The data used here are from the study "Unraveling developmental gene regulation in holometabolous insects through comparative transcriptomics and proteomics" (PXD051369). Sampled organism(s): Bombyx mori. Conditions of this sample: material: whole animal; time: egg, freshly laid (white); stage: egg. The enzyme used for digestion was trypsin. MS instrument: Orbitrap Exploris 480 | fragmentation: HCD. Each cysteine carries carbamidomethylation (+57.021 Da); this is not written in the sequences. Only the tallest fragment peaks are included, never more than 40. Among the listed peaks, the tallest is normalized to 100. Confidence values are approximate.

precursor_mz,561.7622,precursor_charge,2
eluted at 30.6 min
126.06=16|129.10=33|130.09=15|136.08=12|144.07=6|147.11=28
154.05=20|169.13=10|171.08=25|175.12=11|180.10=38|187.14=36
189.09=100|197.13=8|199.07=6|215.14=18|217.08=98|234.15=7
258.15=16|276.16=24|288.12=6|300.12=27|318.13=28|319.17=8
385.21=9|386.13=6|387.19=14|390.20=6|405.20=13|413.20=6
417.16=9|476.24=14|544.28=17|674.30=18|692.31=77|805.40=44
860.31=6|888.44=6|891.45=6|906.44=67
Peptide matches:
1) SETLESAEEK - 99%
Modified residues: none; Share of listed intensity explained: 78%; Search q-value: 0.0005; Protein match: phospholipase A2 (A0A8R1WNI2); Protein's organism: Bombyx mori; Order not fixed by the main ion series: S1-E2, E5-S6
Assignments:
y1-H2O 129.10
y1-NH3 130.09
y1 147.11
internal TL-CO 187.14
a2 189.09
internal TL-H2O 197.13
b2-H2O 199.07
internal TL 215.14
b2 217.08
y2-H2O 258.15
y2 276.16
internal ESA 288.12
b3-H2O 300.12
b3 318.13
y3-H2O 387.19
y3 405.20
b4-H2O 413.20
internal ESAE 417.16
y4 476.24
y6-H2O 674.30
y6 692.31
y7 805.40
y8-H2O 888.44
y8 906.44